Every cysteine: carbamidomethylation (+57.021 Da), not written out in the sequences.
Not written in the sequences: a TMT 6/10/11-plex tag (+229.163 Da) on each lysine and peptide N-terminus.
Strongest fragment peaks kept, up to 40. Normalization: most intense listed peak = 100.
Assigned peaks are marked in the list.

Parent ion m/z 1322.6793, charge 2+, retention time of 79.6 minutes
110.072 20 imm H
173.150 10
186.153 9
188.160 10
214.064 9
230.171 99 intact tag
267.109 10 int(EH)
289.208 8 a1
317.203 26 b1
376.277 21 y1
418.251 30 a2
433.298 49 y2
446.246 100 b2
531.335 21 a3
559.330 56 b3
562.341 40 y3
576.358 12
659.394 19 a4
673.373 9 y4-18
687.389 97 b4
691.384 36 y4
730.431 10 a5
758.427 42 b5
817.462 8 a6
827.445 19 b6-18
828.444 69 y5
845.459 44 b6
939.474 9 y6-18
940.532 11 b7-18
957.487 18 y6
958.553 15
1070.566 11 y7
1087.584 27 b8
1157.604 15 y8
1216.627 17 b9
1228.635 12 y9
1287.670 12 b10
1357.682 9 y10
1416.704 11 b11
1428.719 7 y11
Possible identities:
1. SELQASLEEAEASLEHEEGK, very high, 99%
Mods: only the fixed ones; Chemical formula: C106[13C]8H184N26[15N]2O43; Calculated mass: 2643.3281 Da; Bonds covered: 18 of 19; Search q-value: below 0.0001; Source protein: Myosin-4 (Myh4, Q5SX39); Position in protein: 1542-1561; Observed mass: 2643.344 Da

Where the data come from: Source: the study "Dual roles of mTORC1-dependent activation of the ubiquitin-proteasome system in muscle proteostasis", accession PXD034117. The sample originates from Mus musculus. Recorded for this sample: material: skeletal muscle. Digestion: trypsin. The measurements were made on Q Exactive HF.